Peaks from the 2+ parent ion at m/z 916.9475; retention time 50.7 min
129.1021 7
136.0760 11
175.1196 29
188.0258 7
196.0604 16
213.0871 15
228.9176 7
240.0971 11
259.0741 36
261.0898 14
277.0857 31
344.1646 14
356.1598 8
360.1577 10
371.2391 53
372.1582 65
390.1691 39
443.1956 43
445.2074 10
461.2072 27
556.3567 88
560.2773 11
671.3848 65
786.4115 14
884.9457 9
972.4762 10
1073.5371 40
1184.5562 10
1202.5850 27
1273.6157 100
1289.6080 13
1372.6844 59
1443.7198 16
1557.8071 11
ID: EM[+15.9949]LAVAETWDN[+0.9840]GKPVR (secure)
Modified residues: oxidation on M2 and deamidation on N11
Elemental formula: C79H125N21O27S
Calculated monoisotopic mass: 1831.8774 Da
Precursor error: +1.6 ppm
Explained intensity: 83%
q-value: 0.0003
Neutral mass: 1831.880 Da
Residues whose order the peaks leave open: E1-M2, T8-W9, G12-K13, P14-V15
Fragment assignments: 175.1196 = y1+, 371.2391 = y3+, 556.3567 = y5+, 671.3848 = y6+, 786.4115 = y7+, 1073.5371 = y9+, 1202.5850 = y10+, 1273.6157 = y11+, 1372.6844 = y12+, 1443.7198 = y13+, 277.0857 = b2+, 390.1691 = b3+, 461.2072 = b4+, 560.2773 = b5+, 213.0871 = b2-CH4SO+, 259.0741 = b2-H2O+, 372.1582 = b3-H2O+, 443.1956 = b4-H2O+, 884.9457 = parent-CH4SO++

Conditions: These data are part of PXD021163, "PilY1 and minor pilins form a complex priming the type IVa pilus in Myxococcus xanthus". Organism(s): Myxococcus xanthus DK 1622. Sample details: strain: DK1622 derivative. The enzyme used for digestion was trypsin. Instrument | Q Exactive.